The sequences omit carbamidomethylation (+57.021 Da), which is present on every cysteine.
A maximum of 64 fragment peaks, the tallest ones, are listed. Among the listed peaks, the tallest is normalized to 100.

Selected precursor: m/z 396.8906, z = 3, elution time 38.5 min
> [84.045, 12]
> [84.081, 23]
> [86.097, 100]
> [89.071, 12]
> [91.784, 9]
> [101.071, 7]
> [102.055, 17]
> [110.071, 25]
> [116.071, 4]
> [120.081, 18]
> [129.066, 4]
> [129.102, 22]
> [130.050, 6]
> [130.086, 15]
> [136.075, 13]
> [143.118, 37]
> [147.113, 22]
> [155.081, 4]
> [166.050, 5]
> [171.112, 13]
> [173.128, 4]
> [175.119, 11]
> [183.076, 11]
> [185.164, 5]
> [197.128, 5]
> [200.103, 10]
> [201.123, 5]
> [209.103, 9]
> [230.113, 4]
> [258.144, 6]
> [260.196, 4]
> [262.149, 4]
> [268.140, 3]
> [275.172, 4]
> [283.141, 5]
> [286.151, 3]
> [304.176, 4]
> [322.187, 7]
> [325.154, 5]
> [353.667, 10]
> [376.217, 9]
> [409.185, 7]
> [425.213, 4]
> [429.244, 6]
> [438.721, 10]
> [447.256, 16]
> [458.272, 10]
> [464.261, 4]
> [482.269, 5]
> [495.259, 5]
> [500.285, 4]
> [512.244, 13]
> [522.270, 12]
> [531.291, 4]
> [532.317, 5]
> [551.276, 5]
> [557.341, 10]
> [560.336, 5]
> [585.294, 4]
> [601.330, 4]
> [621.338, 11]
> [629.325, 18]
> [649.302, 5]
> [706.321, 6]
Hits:
* ERLTELATQK - 0.99
Modified residues: none
Elemental formula: C50H89N15O18
Theoretical neutral mass: 1187.6510 Da
Mass error: -0.9 ppm
Explained intensity: 45%
Cleavages seen: 7 of 9
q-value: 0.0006
Observed mass: 1187.650 Da
Residues whose order the peaks leave open: E1-R2, L3-T4
What each peak is:
- y1 +K, 147.113
- y2 +Q, 275.172
- y3 +T, 376.217
- y4 +A, 447.256
- y5 +L, 560.336
- b2 +ER, 286.151
- b4 +LT, 500.285
- b5 +E, 629.325
- y1-18, 129.102
- y1-17, 130.086
- y2-17, 258.144
- y4-18, 429.244
- b2-18, 268.140
- b4-18, 482.269
- a1, 102.055
- a5, 601.330
- imm E-18, 84.045
- imm K-17, 84.081
- imm L/I, 86.097
- imm Q, 101.071

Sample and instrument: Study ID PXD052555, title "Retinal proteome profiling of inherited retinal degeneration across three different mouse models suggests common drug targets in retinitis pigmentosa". The biological material was derived from Mus musculus. Experimental condition: material: retina; genotype: Pde6b rd10 homozygous; health: retinitis pigmentosa model; time: postnatal day 38; setting: dark rearing to postnatal day 28, then cyclic light rearing for 9 days; sex: female. The digesting enzyme was trypsin. Instrument: Q Exactive; fragmentation: HCD.